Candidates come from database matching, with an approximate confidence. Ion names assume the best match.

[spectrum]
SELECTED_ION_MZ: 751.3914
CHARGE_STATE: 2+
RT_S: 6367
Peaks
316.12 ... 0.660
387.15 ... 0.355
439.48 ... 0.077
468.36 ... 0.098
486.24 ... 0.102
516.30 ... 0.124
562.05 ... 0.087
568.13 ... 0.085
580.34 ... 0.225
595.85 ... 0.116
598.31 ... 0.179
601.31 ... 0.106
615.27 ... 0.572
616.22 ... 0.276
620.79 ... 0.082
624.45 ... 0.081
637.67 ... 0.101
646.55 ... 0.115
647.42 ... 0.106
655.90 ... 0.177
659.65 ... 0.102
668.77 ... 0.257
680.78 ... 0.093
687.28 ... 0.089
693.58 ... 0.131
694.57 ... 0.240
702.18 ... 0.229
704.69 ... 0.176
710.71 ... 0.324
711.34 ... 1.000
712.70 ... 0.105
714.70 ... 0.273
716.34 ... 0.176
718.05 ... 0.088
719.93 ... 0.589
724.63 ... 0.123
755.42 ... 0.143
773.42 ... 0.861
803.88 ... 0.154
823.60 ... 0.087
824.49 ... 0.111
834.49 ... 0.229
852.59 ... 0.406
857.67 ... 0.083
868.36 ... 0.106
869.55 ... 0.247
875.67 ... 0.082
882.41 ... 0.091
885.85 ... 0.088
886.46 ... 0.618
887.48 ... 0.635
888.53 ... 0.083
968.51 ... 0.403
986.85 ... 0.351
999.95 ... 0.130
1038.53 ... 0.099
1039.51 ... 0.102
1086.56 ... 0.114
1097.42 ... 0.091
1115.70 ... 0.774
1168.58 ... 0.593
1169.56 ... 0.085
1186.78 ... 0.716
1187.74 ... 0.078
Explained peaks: [(316.12, "y3+"), (387.15, "y4+"), (516.30, "y5+"), (615.27, "y6+"), (716.34, "y7+"), (773.42, "y8+"), (886.46, "y9+"), (1086.56, "y11+"), (887.48, "b9+"), (1115.70, "b11+"), (1186.78, "b12+"), (486.24, "b5-NH3+"), (598.31, "b6-H2O+"), (869.55, "b9-H2O+"), (968.51, "b10-H2O+"), (1168.58, "b12-H2O+"), (616.22, "y6+ iso1"), (888.53, "b9+ iso1"), (1187.74, "b12+ iso1")]
ID: SLSQSLLGTVEAPAE
Certainty: very high, 99%
Mass error: +0.7 ppm
Explained intensity: 50%
Bond coverage: 8 of 14
Precursor neutral mass: 1500.768 Da
Stretches of unproven order: S1-Q4, S5-L6, P13-E15

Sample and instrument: Organism of origin: Schizosaccharomyces pombe OY26. Sample details: strain: oy26; material: whole cell lysate; extract: in-gel digest with GluC. The sample was digested using Glu-C. Setup: LTQ Orbitrap Elite, CID. Fragment tolerance: 0.5 m/z.